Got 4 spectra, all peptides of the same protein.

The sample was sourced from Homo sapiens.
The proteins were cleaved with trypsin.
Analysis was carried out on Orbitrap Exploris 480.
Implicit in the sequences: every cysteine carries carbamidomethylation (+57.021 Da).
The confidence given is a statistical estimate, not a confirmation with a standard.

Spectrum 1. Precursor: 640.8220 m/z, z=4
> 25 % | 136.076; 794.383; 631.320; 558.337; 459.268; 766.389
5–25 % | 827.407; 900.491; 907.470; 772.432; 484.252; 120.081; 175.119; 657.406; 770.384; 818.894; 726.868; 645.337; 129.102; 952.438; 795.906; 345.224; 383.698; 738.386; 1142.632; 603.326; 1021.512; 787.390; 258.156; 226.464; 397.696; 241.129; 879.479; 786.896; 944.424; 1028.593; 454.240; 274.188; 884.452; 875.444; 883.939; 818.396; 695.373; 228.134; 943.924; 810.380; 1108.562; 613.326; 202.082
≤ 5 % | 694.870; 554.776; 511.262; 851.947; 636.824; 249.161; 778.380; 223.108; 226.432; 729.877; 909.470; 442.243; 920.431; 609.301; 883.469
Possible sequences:
1) TRPEFYLNSYM(ox)NKQDVVNAVR 0.99
Annotation:
mz,ion
175.119,y1
274.188,y2
345.224,y3
459.268,y4
558.337,y5
657.406,y6
772.432,y7
900.491,y8
1028.593,y9
1142.632,y10
645.337,y11^2
726.868,y12^2
770.384,y13^2
827.407,y14^2
258.156,b2
484.252,b4
631.320,b5
794.383,b6
397.696,b6^2
907.470,b7
454.240,b7^2
1021.512,b8
511.262,b8^2
554.776,b9^2
952.438,b15^2
442.243,y4-NH3
883.469,y8-NH3
636.824,y11-NH3^2
694.870,y12-CH4SO^2
738.386,y13-CH4SO^2
818.396,y14-H2O^2
818.894,y14-NH3^2
241.129,b2-NH3
943.924,b15-NH3^2
603.326,a5
766.389,a6
879.479,a7
202.082,internal NS
228.134,internal LN
120.081,Imm-F
136.076,Imm-Y
695.373,y12-CH4SO^2 13C
944.424,b15-NH3^2 13C

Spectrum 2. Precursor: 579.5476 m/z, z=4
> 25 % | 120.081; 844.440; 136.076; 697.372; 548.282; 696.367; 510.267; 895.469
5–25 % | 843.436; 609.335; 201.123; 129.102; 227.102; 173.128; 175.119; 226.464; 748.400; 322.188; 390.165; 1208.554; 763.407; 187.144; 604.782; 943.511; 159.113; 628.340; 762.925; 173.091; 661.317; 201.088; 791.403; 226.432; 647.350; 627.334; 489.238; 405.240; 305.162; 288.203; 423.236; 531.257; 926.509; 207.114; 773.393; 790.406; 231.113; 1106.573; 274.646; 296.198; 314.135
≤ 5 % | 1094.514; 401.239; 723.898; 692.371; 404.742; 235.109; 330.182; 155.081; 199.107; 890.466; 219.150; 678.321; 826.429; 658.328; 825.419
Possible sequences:
1) AELQHIATDDNLVFTVPEFR 0.99
Annotation:
mz,ion
175.119,y1
322.188,y2
548.282,y4
274.646,y4^2
647.350,y5
748.400,y6
895.469,y7
201.088,b2
692.371,b6
763.407,b7
1094.514,b10
1208.554,b11
604.782,b11^2
661.317,b12^2
305.162,y2-NH3
531.257,y4-NH3
173.091,a2
120.081,Imm-F
Probably co-isolated: ISLSPEYVFSVSTFR, 3+, precursor 577.97. Ions: b2 201.123, b4 401.239, y3 423.236, y4 510.267, y5 609.335, b6 627.334, y6 696.367, y7 843.436

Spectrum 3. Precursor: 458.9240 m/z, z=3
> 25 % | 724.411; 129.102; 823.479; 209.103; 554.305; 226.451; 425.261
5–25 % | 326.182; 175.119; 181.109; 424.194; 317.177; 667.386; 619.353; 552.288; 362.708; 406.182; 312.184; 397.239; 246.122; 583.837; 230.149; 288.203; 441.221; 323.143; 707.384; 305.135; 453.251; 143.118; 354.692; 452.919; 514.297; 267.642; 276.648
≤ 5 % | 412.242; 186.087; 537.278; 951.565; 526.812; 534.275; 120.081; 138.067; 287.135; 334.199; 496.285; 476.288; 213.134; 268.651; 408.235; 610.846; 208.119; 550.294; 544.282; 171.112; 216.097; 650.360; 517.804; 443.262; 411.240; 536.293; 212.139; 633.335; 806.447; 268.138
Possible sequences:
1) HANTKVGLEHLR 0.99
Annotation:
mz,ion
175.119,y1
288.203,y2
425.261,y3
213.134,y3^2
554.305,y4
667.386,y5
334.199,y5^2
724.411,y6
362.708,y6^2
823.479,y7
412.242,y7^2
951.565,y8
476.288,y8^2
526.812,y9^2
583.837,y10^2
619.353,y11^2
209.103,b2
323.143,b3
424.194,b4
552.288,b5
276.648,b5^2
326.182,b6^2
354.692,b7^2
411.240,b8^2
544.282,b10^2
408.235,y3-NH3
536.293,y4-H2O
537.278,y4-NH3
268.651,y4-H2O^2
650.360,y5-NH3
707.384,y6-NH3
806.447,y7-NH3
517.804,y9-H2O^2
610.846,y11-NH3^2
305.135,b3-H2O
406.182,b4-H2O
534.275,b5-H2O
267.642,b5-H2O^2
268.138,b5-NH3^2
317.177,b6-H2O^2
181.109,a2
452.919,prec-H2O^3
453.251,prec-NH3^3
143.118,internal GL-CO
171.112,internal GL
186.087,internal AN
212.139,internal TK-H2O
216.097,internal NT
230.149,internal TK
287.135,internal ANT
443.262,internal NTKV

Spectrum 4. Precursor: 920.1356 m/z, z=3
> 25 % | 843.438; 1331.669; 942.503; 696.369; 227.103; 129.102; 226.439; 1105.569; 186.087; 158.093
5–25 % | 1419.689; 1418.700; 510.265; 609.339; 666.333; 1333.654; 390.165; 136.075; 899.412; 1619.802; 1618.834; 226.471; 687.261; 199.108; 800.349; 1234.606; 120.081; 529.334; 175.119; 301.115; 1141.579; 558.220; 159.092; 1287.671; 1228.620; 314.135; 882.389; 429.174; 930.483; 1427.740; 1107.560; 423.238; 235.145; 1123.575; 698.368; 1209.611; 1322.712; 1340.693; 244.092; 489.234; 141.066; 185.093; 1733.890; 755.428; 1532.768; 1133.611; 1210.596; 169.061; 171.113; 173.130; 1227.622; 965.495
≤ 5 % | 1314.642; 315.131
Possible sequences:
1) NADQEELVKISLSPEYVFSVSTFR 0.99
Annotation:
mz,ion
175.119,y1
423.238,y3
510.265,y4
609.339,y5
696.369,y6
843.438,y7
942.503,y8
1105.569,y9
1234.606,y10
1331.669,y11
666.333,y11^2
1418.700,y12
1618.834,y14
930.483,y16^2
186.087,b2
301.115,b3
429.174,b4
558.220,b5
687.261,b6
800.349,b7
899.412,b8
1227.622,b11
1340.693,b12
1427.740,b13
1314.642,y11-NH3
169.061,b2-NH3
882.389,b8-NH3
1123.575,b10-NH3
1209.611,b11-H2O
1210.596,b11-NH3
1322.712,b12-H2O
158.093,a2
185.093,internal SP
199.108,internal PE-CO
227.103,internal PE
244.092,internal DQ
314.135,internal SPE
315.131,internal ADQ
390.165,internal PEY
489.234,internal PEYV
120.081,Imm-F
136.075,Imm-Y

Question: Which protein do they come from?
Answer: Collagen alpha-3(VI) chain (COL6A3, P12111).